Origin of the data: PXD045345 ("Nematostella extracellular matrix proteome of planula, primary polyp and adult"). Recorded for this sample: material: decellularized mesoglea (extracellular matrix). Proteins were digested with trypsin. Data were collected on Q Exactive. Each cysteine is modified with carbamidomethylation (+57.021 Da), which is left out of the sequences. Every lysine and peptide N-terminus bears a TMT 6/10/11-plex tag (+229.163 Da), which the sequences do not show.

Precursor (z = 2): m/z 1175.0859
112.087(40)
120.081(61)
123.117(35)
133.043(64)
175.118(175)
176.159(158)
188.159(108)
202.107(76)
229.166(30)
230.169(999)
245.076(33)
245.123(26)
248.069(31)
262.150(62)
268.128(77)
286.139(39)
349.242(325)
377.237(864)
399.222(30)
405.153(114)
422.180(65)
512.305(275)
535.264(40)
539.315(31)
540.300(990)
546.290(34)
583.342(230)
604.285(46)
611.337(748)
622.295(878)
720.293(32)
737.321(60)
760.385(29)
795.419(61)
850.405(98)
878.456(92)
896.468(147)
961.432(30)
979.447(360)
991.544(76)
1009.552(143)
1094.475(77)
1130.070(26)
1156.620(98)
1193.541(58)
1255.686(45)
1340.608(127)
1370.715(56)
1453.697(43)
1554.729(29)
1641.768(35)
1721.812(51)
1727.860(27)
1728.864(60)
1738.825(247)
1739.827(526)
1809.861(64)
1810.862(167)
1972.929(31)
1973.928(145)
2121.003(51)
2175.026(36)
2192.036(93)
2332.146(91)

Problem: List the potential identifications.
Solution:
#1 FYAPSTIFVDEIDSICSR, 0.99

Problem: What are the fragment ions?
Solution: 230.169 whole tag | 540.300 b2 | 622.295 y5 | 377.237 b1 | 611.337 b3 | 979.447 y8 | 349.242 a1 | 512.305 a2 | 1738.825 y15 | 583.342 a3 | 175.118 y1 | 896.468 b6 | 1009.552 b7 | 1340.608 y11 | 405.153 y3-NH3 | 1156.620 b8 | 850.405 y7 | 878.456 b6-H2O | 268.128 internal-PST-H2O | 1094.475 y9 | 991.544 b7-H2O | 422.180 y3 | 1809.861 y16 | 133.043 C(cam) immonium | 262.150 y2 | 795.419 b5 | 120.081 F immonium | 737.321 y6 | 1193.541 y10 | 1370.715 b10 | 1721.812 y15-NH3 | 604.285 y5-H2O | 1255.686 b9 | 1453.697 y12 | 112.087 R-NH3 immonium | 535.264 y4 | 286.139 internal-PST | 2175.026 b17 | 1641.768 y14 | 546.290 internal-PSTIF | 245.076 internal-DE | 720.293 y6-NH3 | 248.069 internal-CS | 1972.929 y17 | 961.432 y8-H2O | 399.222 internal-PSTI | 1554.729 y13 | 1727.860 b13 | 245.123 y2-NH3

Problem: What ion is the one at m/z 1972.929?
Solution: The ion at m/z 1972.929 is y17, corresponding to the last 17 residues (YAPSTIFVDEIDSICSR), charge 1+.

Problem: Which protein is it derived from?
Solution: Katanin p60 ATPase-containing subunit A1 (KATNA1, A7RMS0), residues 293 to 310.

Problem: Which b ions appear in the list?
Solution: b1, b2, b3, b5, b6, b7, b8, b9, b10, b13 and b17.